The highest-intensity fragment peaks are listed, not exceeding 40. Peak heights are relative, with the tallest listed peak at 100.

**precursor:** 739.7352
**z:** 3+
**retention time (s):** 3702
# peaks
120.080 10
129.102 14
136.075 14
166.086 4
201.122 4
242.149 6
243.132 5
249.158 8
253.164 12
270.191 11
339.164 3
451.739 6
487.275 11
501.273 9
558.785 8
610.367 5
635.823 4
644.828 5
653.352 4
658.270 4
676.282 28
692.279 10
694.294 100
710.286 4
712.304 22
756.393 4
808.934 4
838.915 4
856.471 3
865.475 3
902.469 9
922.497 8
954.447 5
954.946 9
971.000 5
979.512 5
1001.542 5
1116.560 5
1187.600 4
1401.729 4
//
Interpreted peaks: b2 +LR at 270.19, b5 +PKD at 610.37, b7 +YE at 902.47, b7(2+) at 451.74, b8 +V at 1001.54, b8(2+) at 501.27, b9 +D at 1116.56, b9(2+) at 558.79, b10 +A at 1187.60, b11(2+) +T at 644.83, b12 +L at 1401.73, b14(2+) +KS at 808.93, b15(2+) +L at 865.48, b16(2+) +N at 922.50, b17(2+) +N at 979.51, y2-H2O at 242.15, y2-NH3 at 243.13, b2-NH3 at 253.16, b6-NH3 at 756.39, b11-H2O(2+) at 635.82, b15-H2O(2+) at 856.47, b17-NH3(2+) at 971.00, imm(Y) at 136.08
Putative peptide: LRPKDYEVDATLKSLNNQI (99%)
PTMs: none
Theoretical neutral mass: 2216.1801 Da
Intensity explained: 37%
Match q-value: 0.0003
Source protein: Collagen alpha-2(I) chain (COL1A2, P08123)

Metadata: This one is from Homo sapiens. No digest: the peptides were measured without adding a protease. Peptides were fragmented with HCD and the spectra were recorded on LTQ Orbitrap.